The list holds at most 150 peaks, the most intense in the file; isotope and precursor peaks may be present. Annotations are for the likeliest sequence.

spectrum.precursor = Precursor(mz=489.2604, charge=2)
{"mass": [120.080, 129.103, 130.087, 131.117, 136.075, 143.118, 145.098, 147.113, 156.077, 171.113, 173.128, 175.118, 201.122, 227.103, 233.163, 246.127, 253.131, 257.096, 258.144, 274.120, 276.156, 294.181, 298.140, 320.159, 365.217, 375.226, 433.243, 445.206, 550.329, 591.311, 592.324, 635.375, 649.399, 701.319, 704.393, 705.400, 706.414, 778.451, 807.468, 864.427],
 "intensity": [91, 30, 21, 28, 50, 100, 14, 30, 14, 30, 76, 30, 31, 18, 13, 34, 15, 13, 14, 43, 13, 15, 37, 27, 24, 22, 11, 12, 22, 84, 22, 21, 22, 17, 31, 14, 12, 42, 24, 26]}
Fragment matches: 120.080 -> imm F, 129.103 -> y1-H2O, 130.087 -> y1-NH3, 147.113 -> y1, 246.127 -> a2, 274.120 -> b2, 294.181 -> y2, 298.140 -> int(PEA), 365.217 -> y3, 445.206 -> int(PEAF), 591.311 -> y5, 704.393 -> y6, 705.400 -> y6 isotope, 864.427 -> y7
ID: IC[Carbamidomethyl]LPEAFK, very strong, 99%
Mods: carbamidomethylation on C2 | Formula: C45H72N10O12S | Matched intensity: 41% | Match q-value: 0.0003

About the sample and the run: In terms of species, the sample is from Rattus norvegicus. Proteins were cut into peptides with trypsin. Acquired on Q Exactive.